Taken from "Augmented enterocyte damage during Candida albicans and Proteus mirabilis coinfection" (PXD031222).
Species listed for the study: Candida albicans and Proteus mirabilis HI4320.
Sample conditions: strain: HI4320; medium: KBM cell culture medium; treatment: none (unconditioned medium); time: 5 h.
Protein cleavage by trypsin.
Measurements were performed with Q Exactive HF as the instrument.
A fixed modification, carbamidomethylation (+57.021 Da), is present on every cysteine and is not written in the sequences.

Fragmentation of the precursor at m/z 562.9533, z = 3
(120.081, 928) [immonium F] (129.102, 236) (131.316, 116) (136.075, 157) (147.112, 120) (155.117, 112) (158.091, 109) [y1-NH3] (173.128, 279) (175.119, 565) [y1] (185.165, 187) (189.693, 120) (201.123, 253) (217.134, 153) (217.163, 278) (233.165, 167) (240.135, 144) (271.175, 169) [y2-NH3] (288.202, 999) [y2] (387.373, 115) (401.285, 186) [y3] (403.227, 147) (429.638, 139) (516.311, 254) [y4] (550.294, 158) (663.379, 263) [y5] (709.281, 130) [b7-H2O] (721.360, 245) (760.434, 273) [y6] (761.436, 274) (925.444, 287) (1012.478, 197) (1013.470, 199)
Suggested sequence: SQSHEGTISPFDILR, fairly confident
Modified residues: none; Chemical formula: C73H115N21O25; Monoisotopic mass: 1685.8373 Da; Error: +0.5 ppm; Backbone bonds with an ion: 6 of 14; Protein match: YicC family protein (PMI3150, B4F0W2); Location: 97-111; Species: Proteus mirabilis; Precursor neutral mass: 1685.838 Da; Stretches of unproven order: S1-S9
Likely co-fragmented peptide: LSGFGNFDLR/2 at m/z 563.29, with b2 201.12, y3 403.23, y4 550.29, y6 721.36, y8 925.44, y9 1012.48